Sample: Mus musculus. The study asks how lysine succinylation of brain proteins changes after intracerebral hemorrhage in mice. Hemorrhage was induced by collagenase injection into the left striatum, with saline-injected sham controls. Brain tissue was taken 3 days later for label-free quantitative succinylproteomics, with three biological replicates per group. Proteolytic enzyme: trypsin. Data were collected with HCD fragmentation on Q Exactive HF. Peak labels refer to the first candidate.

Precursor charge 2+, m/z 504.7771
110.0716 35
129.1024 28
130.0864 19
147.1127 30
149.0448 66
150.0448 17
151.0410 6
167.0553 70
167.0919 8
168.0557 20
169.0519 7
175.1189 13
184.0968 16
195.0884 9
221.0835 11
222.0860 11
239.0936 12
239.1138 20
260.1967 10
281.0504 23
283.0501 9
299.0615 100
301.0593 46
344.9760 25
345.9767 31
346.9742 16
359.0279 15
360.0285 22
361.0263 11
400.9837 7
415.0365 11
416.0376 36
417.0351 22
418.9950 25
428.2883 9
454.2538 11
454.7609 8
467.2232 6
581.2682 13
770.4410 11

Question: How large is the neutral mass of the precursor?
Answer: Multiplying (m/z − 1.00728) by 2 gives a neutral mass of 1007.540 Da.

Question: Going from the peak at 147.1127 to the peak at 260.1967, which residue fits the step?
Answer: The peaks are 113.0840 apart, matching leucine or isoleucine (L/I) with residue mass 113.0841.

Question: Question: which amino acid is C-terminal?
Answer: Lysine, written K.

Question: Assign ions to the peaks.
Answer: y1 +K (147.1127), y2 +L (260.1967), y4 +PA (428.2883), y6 +K(+100.02)N (770.4410), y7²⁺ +H (454.2538), b2 +TH (239.1138), b3 +K(+100.02) (467.2232), b4 +N (581.2682), y1-H2O (129.1024), y1-NH3 (130.0864), imm(H) (110.0716)

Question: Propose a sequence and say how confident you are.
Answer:
  THK(+100.02)NPALK - 99%

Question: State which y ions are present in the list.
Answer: y1, y2, y4, y6 and y7.

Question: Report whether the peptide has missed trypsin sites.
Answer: It has none.

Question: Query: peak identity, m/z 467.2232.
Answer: Identity of m/z 467.2232: b3 - the first 3 residues (THK), charge 1+.

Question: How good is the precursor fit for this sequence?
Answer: The mass error is -0.3 ppm, as the calculated m/z is 504.7773.